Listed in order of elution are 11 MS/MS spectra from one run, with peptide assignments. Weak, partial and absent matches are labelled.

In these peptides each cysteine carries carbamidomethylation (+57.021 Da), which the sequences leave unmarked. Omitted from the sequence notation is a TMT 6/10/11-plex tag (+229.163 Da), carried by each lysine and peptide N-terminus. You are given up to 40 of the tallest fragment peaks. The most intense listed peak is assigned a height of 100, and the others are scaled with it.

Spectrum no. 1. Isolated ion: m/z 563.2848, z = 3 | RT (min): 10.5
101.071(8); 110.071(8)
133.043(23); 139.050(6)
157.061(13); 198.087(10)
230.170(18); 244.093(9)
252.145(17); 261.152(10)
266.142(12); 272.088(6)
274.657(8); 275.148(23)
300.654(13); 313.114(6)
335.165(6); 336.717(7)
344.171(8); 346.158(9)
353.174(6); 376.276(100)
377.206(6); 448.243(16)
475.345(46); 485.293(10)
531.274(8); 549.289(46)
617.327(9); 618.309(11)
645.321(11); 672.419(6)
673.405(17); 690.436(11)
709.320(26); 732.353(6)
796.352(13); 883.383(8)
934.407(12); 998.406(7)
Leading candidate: M(ox)ATCSSDQSVK - 99%
Calculated monoisotopic mass: 1686.8323 Da
Precursor mass error: +0.2 ppm
Taxon: Gallus gallus
Residues whose order the peaks leave open: Q8-S9
Identified fragments:
101.071(8) = immonium Q; 110.071(8) = unknown
133.043(23) = immonium C(cam); 139.050(6) = unknown
157.061(13) = unknown; 198.087(10) = unknown
230.170(18) = whole tag; 244.093(9) = DQ internal
252.145(17) = unknown; 261.152(10) = unknown
266.142(12) = unknown; 272.088(6) = unknown
274.657(8) = unknown; 275.148(23) = unknown
300.654(13) = unknown; 313.114(6) = unknown
335.165(6) = unknown; 336.717(7) = y4-H2O++
344.171(8) = unknown; 346.158(9) = unknown
353.174(6) = unknown; 376.276(100) = y1
377.206(6) = b1; 448.243(16) = b2
475.345(46) = y2; 485.293(10) = b3-CH4SO
531.274(8) = b3-H2O; 549.289(46) = b3
617.327(9) = unknown; 618.309(11) = unknown
645.321(11) = b4-CH4SO; 672.419(6) = y4-H2O
673.405(17) = y4-NH3; 690.436(11) = y4
709.320(26) = b4; 732.353(6) = b5-CH4SO
796.352(13) = b5; 883.383(8) = b6
934.407(12) = b7-CH4SO; 998.406(7) = b7

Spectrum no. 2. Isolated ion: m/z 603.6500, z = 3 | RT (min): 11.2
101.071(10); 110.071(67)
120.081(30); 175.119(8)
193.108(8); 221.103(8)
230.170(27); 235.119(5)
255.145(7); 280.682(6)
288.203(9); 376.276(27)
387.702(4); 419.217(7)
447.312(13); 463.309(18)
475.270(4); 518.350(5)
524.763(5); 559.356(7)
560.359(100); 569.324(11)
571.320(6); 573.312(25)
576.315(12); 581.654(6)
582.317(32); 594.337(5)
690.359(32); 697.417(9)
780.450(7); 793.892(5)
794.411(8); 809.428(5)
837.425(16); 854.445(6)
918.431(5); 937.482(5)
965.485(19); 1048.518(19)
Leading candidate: TSGTNFQM(ox)HPSK - 99%
Calculated monoisotopic mass: 1807.9293 Da
Precursor mass error: -0.6 ppm
Taxon: Gallus gallus
Residues whose order the peaks leave open: T1-G3
Identified fragments:
101.071(10) = immonium Q; 110.071(67) = immonium H
120.081(30) = immonium F; 175.119(8) = unknown
193.108(8) = unknown; 221.103(8) = unknown
230.170(27) = whole tag; 235.119(5) = HP internal
255.145(7) = unknown; 280.682(6) = y3++
288.203(9) = unknown; 376.276(27) = y1
387.702(4) = unknown; 419.217(7) = unknown
447.312(13) = unknown; 463.309(18) = y2
475.270(4) = b3; 518.350(5) = unknown
524.763(5) = unknown; 559.356(7) = unknown
560.359(100) = y3; 569.324(11) = unknown
571.320(6) = unknown; 573.312(25) = unknown
576.315(12) = b4; 581.654(6) = unknown
582.317(32) = prec-CH4SO+++; 594.337(5) = unknown
690.359(32) = b5; 697.417(9) = y4
780.450(7) = y5-CH4SO; 793.892(5) = unknown
794.411(8) = unknown; 809.428(5) = a6
837.425(16) = b6; 854.445(6) = unknown
918.431(5) = unknown; 937.482(5) = unknown
965.485(19) = b7; 1048.518(19) = b8-CH4SO

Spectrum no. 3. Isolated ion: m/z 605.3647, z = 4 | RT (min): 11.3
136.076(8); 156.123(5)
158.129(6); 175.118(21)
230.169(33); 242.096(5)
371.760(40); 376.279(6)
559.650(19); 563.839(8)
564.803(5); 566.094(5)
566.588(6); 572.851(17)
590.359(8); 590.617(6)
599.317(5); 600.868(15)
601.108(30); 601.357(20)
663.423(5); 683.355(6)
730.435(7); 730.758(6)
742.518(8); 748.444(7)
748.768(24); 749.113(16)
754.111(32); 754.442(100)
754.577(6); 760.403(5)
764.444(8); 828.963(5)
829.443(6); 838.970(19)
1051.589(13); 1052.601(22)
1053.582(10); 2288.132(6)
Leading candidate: TKEEEKEDKPIR - 60%
Identified fragments:
136.076(8) = unknown; 156.123(5) = unknown
158.129(6) = unknown; 175.118(21) = y1
230.169(33) = whole tag; 242.096(5) = unknown
371.760(40) = y4++; 376.279(6) = unknown
559.650(19) = b8+++; 563.839(8) = unknown
564.803(5) = unknown; 566.094(5) = unknown
566.588(6) = unknown; 572.851(17) = unknown
590.359(8) = unknown; 590.617(6) = unknown
599.317(5) = unknown; 600.868(15) = prec-H2O++++
601.108(30) = prec-NH3++++; 601.357(20) = prec-NH3++++ iso1
663.423(5) = y7-H2O++; 683.355(6) = unknown
730.435(7) = unknown; 730.758(6) = unknown
742.518(8) = y4; 748.444(7) = unknown
748.768(24) = b11+++; 749.113(16) = unknown
754.111(32) = unknown; 754.442(100) = unknown
754.577(6) = unknown; 760.403(5) = unknown
764.444(8) = unknown; 828.963(5) = unknown
829.443(6) = unknown; 838.970(19) = b8++
1051.589(13) = unknown; 1052.601(22) = unknown
1053.582(10) = unknown; 2288.132(6) = unknown

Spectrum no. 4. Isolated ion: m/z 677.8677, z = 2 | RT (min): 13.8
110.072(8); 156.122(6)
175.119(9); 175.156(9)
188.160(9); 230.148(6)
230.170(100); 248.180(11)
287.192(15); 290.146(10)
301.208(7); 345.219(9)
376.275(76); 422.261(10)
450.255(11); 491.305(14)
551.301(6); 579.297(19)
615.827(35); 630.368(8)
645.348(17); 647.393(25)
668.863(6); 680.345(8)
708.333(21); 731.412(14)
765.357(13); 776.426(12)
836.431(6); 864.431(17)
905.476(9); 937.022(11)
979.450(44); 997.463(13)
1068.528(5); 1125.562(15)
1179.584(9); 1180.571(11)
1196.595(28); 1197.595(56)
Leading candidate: GYEEGVDK - 99%
Calculated monoisotopic mass: 1353.7182 Da
Precursor mass error: +2.0 ppm
Residues whose order the peaks leave open: none
Identified fragments:
110.072(8) = unknown; 156.122(6) = unknown
175.119(9) = unknown; 175.156(9) = unknown
188.160(9) = unknown; 230.148(6) = unknown
230.170(100) = whole tag; 248.180(11) = unknown
287.192(15) = b1; 290.146(10) = unknown
301.208(7) = unknown; 345.219(9) = unknown
376.275(76) = y1; 422.261(10) = a2
450.255(11) = b2; 491.305(14) = y2
551.301(6) = a3; 579.297(19) = b3
615.827(35) = unknown; 630.368(8) = y4-NH3
645.348(17) = unknown; 647.393(25) = y4
668.863(6) = prec-H2O++; 680.345(8) = a4
708.333(21) = b4; 731.412(14) = unknown
765.357(13) = b5; 776.426(12) = y5
836.431(6) = a6; 864.431(17) = b6
905.476(9) = y6; 937.022(11) = unknown
979.450(44) = b7; 997.463(13) = unknown
1068.528(5) = y7; 1125.562(15) = unknown
1179.584(9) = unknown; 1180.571(11) = unknown
1196.595(28) = unknown; 1197.595(56) = unknown

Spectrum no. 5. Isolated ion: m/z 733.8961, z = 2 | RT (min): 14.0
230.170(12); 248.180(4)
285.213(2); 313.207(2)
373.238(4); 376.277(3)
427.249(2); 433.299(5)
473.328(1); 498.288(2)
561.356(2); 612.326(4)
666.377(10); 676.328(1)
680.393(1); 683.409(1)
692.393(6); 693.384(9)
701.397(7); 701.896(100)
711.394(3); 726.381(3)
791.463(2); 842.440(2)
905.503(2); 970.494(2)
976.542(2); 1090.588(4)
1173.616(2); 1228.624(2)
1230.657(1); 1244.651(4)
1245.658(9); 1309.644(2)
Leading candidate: M(ox)NANVMQGK - 90%
Calculated monoisotopic mass: 1465.7787 Da
Precursor mass error: -0.7 ppm
Taxon: Gallus gallus
Residues whose order the peaks leave open: none
Identified fragments:
230.170(12) = whole tag; 248.180(4) = unknown
285.213(2) = unknown; 313.207(2) = unknown
373.238(4) = unknown; 376.277(3) = y1
427.249(2) = b2-CH4SO; 433.299(5) = y2
473.328(1) = unknown; 498.288(2) = b3-CH4SO
561.356(2) = y3; 612.326(4) = b4-CH4SO
666.377(10) = unknown; 676.328(1) = b4
680.393(1) = unknown; 683.409(1) = unknown
692.393(6) = y4; 693.384(9) = unknown
701.397(7) = unknown; 701.896(100) = prec-CH4SO++
711.394(3) = b5-CH4SO; 726.381(3) = unknown
791.463(2) = y5; 842.440(2) = b6-CH4SO
905.503(2) = y6; 970.494(2) = b7-CH4SO
976.542(2) = y7; 1090.588(4) = y8
1173.616(2) = unknown; 1228.624(2) = unknown
1230.657(1) = unknown; 1244.651(4) = unknown
1245.658(9) = unknown; 1309.644(2) = unknown

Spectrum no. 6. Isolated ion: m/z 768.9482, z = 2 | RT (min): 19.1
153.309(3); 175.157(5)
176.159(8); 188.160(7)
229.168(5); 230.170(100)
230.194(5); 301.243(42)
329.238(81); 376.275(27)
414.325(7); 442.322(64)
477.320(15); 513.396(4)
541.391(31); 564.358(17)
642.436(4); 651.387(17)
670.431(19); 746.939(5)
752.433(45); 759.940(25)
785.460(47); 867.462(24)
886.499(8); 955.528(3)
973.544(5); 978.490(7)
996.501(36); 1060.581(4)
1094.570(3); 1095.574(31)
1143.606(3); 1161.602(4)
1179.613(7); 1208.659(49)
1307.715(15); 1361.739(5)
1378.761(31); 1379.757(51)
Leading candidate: VLVEDTSSTK - 99%
Calculated monoisotopic mass: 1535.8812 Da
Precursor mass error: +0.4 ppm
Residues whose order the peaks leave open: none
Identified fragments:
153.309(3) = unknown; 175.157(5) = unknown
176.159(8) = unknown; 188.160(7) = unknown
229.168(5) = unknown; 230.170(100) = whole tag
230.194(5) = unknown; 301.243(42) = a1
329.238(81) = b1; 376.275(27) = y1
414.325(7) = a2; 442.322(64) = b2
477.320(15) = y2; 513.396(4) = a3
541.391(31) = b3; 564.358(17) = y3
642.436(4) = a4; 651.387(17) = y4
670.431(19) = b4; 746.939(5) = unknown
752.433(45) = y5; 759.940(25) = prec-H2O++
785.460(47) = b5; 867.462(24) = y6
886.499(8) = b6; 955.528(3) = b7-H2O
973.544(5) = b7; 978.490(7) = y7-H2O
996.501(36) = y7; 1060.581(4) = b8
1094.570(3) = unknown; 1095.574(31) = y8
1143.606(3) = b9-H2O; 1161.602(4) = unknown
1179.613(7) = unknown; 1208.659(49) = y9
1307.715(15) = unknown; 1361.739(5) = unknown
1378.761(31) = unknown; 1379.757(51) = unknown

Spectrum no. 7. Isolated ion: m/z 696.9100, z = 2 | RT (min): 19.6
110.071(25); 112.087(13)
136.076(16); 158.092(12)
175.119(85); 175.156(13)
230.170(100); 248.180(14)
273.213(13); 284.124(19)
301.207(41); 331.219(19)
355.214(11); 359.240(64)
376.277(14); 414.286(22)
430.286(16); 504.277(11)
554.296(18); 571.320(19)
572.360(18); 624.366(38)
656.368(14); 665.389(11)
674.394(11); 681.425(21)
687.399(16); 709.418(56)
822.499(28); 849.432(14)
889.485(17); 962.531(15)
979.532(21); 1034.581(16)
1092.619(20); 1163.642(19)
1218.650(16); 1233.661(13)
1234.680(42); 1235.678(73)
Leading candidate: AITGHIPDALR - 99%
Calculated monoisotopic mass: 1391.8088 Da
Precursor mass error: -2.4 ppm
Residues whose order the peaks leave open: T3-G4, P7-D8, A9-L10
Identified fragments:
110.071(25) = immonium H; 112.087(13) = immonium R-NH3
136.076(16) = unknown; 158.092(12) = y1-NH3
175.119(85) = y1; 175.156(13) = unknown
230.170(100) = whole tag; 248.180(14) = unknown
273.213(13) = a1; 284.124(19) = PDA internal
301.207(41) = b1; 331.219(19) = unknown
355.214(11) = b5++; 359.240(64) = y3
376.277(14) = unknown; 414.286(22) = b2
430.286(16) = unknown; 504.277(11) = unknown
554.296(18) = y5-NH3; 571.320(19) = y5
572.360(18) = b4; 624.366(38) = unknown
656.368(14) = unknown; 665.389(11) = unknown
674.394(11) = unknown; 681.425(21) = a5
687.399(16) = unknown; 709.418(56) = b5
822.499(28) = b6; 849.432(14) = unknown
889.485(17) = unknown; 962.531(15) = unknown
979.532(21) = y9; 1034.581(16) = b8
1092.619(20) = y10; 1163.642(19) = unknown
1218.650(16) = unknown; 1233.661(13) = unknown
1234.680(42) = unknown; 1235.678(73) = unknown

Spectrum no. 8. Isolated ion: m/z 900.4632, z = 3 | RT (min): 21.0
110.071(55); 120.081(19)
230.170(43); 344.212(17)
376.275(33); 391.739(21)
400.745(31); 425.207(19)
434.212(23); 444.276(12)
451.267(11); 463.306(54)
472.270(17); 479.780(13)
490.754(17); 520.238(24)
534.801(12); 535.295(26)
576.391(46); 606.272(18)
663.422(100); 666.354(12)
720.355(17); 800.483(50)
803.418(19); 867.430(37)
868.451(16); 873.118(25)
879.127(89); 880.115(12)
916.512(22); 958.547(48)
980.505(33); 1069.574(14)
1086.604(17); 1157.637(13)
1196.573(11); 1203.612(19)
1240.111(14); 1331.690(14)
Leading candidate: NQM(ox)TFLSEATSSAQGTHSLSK - 99%
Calculated monoisotopic mass: 2698.3638 Da
Precursor mass error: +1.5 ppm
Taxon: Gallus gallus
Residues whose order the peaks leave open: M3-T4, S7-E8, A9-T10
Identified fragments:
110.071(55) = immonium H; 120.081(19) = immonium F
230.170(43) = whole tag; 344.212(17) = b1
376.275(33) = y1; 391.739(21) = y5-H2O++
400.745(31) = y5++; 425.207(19) = unknown
434.212(23) = unknown; 444.276(12) = a2
451.267(11) = y6++; 463.306(54) = y2
472.270(17) = b2; 479.780(13) = y7++
490.754(17) = unknown; 520.238(24) = unknown
534.801(12) = y8-H2O++; 535.295(26) = y8-NH3++
576.391(46) = y3; 606.272(18) = unknown
663.422(100) = y4; 666.354(12) = y11++
720.355(17) = b4; 800.483(50) = y5
803.418(19) = b5-CH4SO; 867.430(37) = b5
868.451(16) = unknown; 873.118(25) = unknown
879.127(89) = prec-CH4SO+++; 880.115(12) = unknown
916.512(22) = b6-CH4SO; 958.547(48) = y7
980.505(33) = b6; 1069.574(14) = y8-NH3
1086.604(17) = y8; 1157.637(13) = y9
1196.573(11) = b8; 1203.612(19) = b9-CH4SO
1240.111(14) = unknown; 1331.690(14) = y11

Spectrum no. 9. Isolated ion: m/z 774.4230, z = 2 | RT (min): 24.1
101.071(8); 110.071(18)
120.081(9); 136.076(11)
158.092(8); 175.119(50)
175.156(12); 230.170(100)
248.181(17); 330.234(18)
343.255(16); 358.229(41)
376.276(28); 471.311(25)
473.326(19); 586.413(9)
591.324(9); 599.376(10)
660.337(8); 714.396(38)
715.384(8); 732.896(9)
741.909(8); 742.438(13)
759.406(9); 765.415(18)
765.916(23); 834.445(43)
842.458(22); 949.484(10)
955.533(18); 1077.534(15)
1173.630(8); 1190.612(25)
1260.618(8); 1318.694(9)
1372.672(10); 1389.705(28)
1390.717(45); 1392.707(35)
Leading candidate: QIQDQLMSSIR - 99%
Calculated monoisotopic mass: 1546.8340 Da
Precursor mass error: -1.7 ppm
Taxon: Gallus gallus
Residues whose order the peaks leave open: M7-S8, S9-I10
Identified fragments:
101.071(8) = immonium Q; 110.071(18) = unknown
120.081(9) = unknown; 136.076(11) = unknown
158.092(8) = y1-NH3; 175.119(50) = y1
175.156(12) = unknown; 230.170(100) = whole tag
248.181(17) = unknown; 330.234(18) = a1
343.255(16) = unknown; 358.229(41) = b1
376.276(28) = unknown; 471.311(25) = b2
473.326(19) = unknown; 586.413(9) = unknown
591.324(9) = unknown; 599.376(10) = b3
660.337(8) = unknown; 714.396(38) = b4
715.384(8) = unknown; 732.896(9) = unknown
741.909(8) = unknown; 742.438(13) = unknown
759.406(9) = unknown; 765.415(18) = prec-H2O++
765.916(23) = prec-NH3++; 834.445(43) = y7
842.458(22) = b5; 949.484(10) = y8
955.533(18) = b6; 1077.534(15) = y9
1173.630(8) = b8; 1190.612(25) = y10
1260.618(8) = unknown; 1318.694(9) = unknown
1372.672(10) = unknown; 1389.705(28) = unknown
1390.717(45) = unknown; 1392.707(35) = unknown

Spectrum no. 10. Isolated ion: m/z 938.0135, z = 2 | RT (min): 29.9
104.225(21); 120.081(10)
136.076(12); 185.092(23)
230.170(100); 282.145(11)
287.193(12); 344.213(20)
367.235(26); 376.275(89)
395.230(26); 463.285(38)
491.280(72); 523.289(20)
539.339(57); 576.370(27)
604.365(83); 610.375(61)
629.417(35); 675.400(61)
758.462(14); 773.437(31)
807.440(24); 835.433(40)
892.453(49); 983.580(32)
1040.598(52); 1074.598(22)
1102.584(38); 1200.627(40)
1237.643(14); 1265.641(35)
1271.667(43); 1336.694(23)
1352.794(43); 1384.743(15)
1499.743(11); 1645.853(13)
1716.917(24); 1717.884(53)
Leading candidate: GGFLACGPLYAYK - 99%
Calculated monoisotopic mass: 1874.0166 Da
Precursor mass error: -2.2 ppm
Residues whose order the peaks leave open: P8-L9
Identified fragments:
104.225(21) = unknown; 120.081(10) = immonium F
136.076(12) = immonium Y; 185.092(23) = unknown
230.170(100) = whole tag; 282.145(11) = unknown
287.193(12) = b1; 344.213(20) = b2
367.235(26) = unknown; 376.275(89) = y1
395.230(26) = unknown; 463.285(38) = a3
491.280(72) = b3; 523.289(20) = unknown
539.339(57) = y2; 576.370(27) = a4
604.365(83) = b4; 610.375(61) = y3
629.417(35) = unknown; 675.400(61) = b5
758.462(14) = unknown; 773.437(31) = y4
807.440(24) = a6; 835.433(40) = b6
892.453(49) = b7; 983.580(32) = y6
1040.598(52) = y7; 1074.598(22) = a9
1102.584(38) = b9; 1200.627(40) = y8
1237.643(14) = unknown; 1265.641(35) = b10
1271.667(43) = y9; 1336.694(23) = b11
1352.794(43) = unknown; 1384.743(15) = y10
1499.743(11) = b12; 1645.853(13) = unknown
1716.917(24) = unknown; 1717.884(53) = unknown

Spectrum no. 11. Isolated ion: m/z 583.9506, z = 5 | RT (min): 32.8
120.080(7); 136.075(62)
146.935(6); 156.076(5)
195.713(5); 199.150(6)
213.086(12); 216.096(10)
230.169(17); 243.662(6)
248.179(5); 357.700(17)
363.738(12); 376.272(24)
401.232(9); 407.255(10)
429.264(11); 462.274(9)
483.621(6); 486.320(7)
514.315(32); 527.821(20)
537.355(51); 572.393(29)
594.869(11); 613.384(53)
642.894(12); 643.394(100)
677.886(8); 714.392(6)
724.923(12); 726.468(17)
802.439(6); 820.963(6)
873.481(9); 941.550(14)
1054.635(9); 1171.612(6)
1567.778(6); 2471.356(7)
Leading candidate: NGIVLSQLVNSLYPDGSKPVK - 99%
Calculated monoisotopic mass: 2914.7100 Da
Precursor mass error: +2.3 ppm
Taxon: Gallus gallus
Residues whose order the peaks leave open: N1-G2, S6-Q7, V9-L12, G16-K18, P19-V20
Identified fragments:
120.080(7) = unknown; 136.075(62) = immonium Y
146.935(6) = unknown; 156.076(5) = unknown
195.713(5) = unknown; 199.150(6) = unknown
213.086(12) = PD internal; 216.096(10) = SQ internal
230.169(17) = whole tag; 243.662(6) = unknown
248.179(5) = unknown; 357.700(17) = unknown
363.738(12) = unknown; 376.272(24) = y1
401.232(9) = b2; 407.255(10) = unknown
429.264(11) = y8+++; 462.274(9) = unknown
483.621(6) = y9+++; 486.320(7) = a3
514.315(32) = b3; 527.821(20) = unknown
537.355(51) = y6++; 572.393(29) = y3
594.869(11) = y7++; 613.384(53) = b4
642.894(12) = unknown; 643.394(100) = y8++
677.886(8) = unknown; 714.392(6) = PDGSK internal
724.923(12) = y9++; 726.468(17) = b5
802.439(6) = unknown; 820.963(6) = unknown
873.481(9) = y12-NH3++; 941.550(14) = b7
1054.635(9) = b8; 1171.612(6) = unknown
1567.778(6) = unknown; 2471.356(7) = unknown

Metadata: The biological source of the sample is Gallus gallus. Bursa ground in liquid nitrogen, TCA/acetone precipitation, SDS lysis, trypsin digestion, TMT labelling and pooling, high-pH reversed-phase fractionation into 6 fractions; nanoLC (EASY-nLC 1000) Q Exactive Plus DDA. Sample conditions: strain: specific-pathogen-free chicken; material: bursa of Fabricius; fraction: 8. Proteolysis was carried out with trypsin. Instrument: Q Exactive Plus; fragmentation: HCD.